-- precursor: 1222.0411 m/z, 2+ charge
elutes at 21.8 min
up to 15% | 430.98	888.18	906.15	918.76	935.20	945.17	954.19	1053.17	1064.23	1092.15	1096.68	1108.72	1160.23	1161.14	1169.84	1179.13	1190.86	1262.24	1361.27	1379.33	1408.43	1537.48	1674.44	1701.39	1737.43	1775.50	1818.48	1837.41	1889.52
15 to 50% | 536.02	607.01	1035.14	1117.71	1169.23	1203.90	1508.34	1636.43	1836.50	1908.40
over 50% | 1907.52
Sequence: SYSCQVTHEGSTVEKTVAPTECS - confident, 99%
Modifications: none
Elemental formula: C100H159N27O40S2
Error: -0.1 ppm
Matched intensity: 88%
Backbone bonds with an ion: 14 of 22
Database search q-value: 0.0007
Measured neutral mass: 2442.068 Da
Residues whose order the peaks leave open: S1-Y2, S3-V6, T12-V13, P19-E21, C22-S23
Fragment assignments: y_5+ = 536.02, y_6+ +A = 607.01, y_9+ +KTV = 935.20, y_10+ +E = 1064.23, y_14+ = 1408.43, y_15+ +E = 1537.48, y_16+ +H = 1674.44, y_17+ +T = 1775.50, y_21++ = 1096.68, b_8+ = 906.15, b_9+ +E = 1035.14, b_10+ +G = 1092.15, b_11+ +S = 1179.13, b_13+ +TV = 1379.33, b_14+ +E = 1508.34, b_15+ +K = 1636.43, b_16+ +T = 1737.43, b_17+ +V = 1836.50, b_17++ = 918.76, b_18+ +A = 1907.52, b_18++ = 954.19, b_21++ +PTE = 1117.71, b_12-H2O+ = 1262.24, b_13-H2O+ = 1361.27, b_17-H2O+ = 1818.48, b_18-H2O+ = 1889.52, b_18-H2O++ = 945.17, b_21-H2O++ = 1108.72, b_22-H2O++ = 1160.23, b_22++ or y_22-H2O++ = 1169.23, b_17+ isotope = 1837.41, b_18+ isotope = 1908.40

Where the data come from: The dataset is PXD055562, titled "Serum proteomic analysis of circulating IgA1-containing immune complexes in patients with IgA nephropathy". The biological material was derived from Homo sapiens. Protease used: trypsin. Spectra from LTQ Orbitrap Velos. Fragment masses are of low resolution, good to about 0.5 m/z.